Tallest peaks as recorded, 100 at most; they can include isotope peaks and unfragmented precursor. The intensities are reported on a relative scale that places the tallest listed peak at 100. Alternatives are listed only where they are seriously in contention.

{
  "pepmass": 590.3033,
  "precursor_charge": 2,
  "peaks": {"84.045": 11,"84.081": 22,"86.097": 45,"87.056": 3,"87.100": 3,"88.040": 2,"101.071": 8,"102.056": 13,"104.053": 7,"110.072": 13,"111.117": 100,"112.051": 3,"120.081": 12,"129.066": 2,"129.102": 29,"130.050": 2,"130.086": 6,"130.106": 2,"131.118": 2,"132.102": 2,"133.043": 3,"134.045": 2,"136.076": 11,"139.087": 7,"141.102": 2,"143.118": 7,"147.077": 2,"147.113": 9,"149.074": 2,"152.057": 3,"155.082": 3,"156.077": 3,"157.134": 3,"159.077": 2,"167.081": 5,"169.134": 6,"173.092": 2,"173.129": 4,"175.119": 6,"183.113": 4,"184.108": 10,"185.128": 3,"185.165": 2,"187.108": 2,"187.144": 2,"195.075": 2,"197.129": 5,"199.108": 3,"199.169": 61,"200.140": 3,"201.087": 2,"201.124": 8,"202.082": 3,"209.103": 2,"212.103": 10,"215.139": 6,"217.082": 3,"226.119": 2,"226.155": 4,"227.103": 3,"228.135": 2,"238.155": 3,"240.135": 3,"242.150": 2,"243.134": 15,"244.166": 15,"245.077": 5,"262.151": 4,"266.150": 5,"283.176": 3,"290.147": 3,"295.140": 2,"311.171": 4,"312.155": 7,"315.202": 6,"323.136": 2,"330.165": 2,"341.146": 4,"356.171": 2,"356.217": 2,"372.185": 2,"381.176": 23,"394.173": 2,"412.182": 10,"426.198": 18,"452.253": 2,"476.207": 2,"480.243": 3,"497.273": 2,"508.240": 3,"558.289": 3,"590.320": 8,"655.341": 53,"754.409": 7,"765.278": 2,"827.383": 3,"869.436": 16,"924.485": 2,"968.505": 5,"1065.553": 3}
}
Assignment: (cam)-GPVDVPGGEAPK
Estimated probability: 0.85
PTMs: carbamidomethylation on the N-terminus; Elemental formula: C51H82N14O18; Monoisotopic mass: 1178.5932 Da; Error: -0.9 ppm; Cleavages seen: 9 of 11; Organism: Mus musculus; Measured neutral mass: 1178.592 Da
Ion assignments: 84.045 (imm. E-H2O), 84.081 (imm. K-NH3), 87.056 (a1), 88.040 (imm. D), 102.056 (imm. E), 129.102 (y1-H2O), 130.086 (y1-NH3), 130.106 (y1-H2O isotope), 147.113 (y1), 184.108 (a2), 212.103 (b2), 226.155 (y2-H2O), 244.166 (y2), 283.176 (a3), 311.171 (b3), 312.155 (internal PVD), 315.202 (y3), 341.146 (internal PGGE), 412.182 (internal PGGEA), 426.198 (b4), 558.289 (y6), 655.341 (y7), 754.409 (y8), 869.436 (y9), 968.505 (y10), 1065.553 (y11)

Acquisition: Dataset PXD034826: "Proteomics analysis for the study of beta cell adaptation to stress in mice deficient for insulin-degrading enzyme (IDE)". Species: Mus musculus. Enzyme used for proteolysis: trypsin. The data come from timsTOF. Peaks come from MaxQuant's processed lists, in which most multiply charged fragments are given as 1+.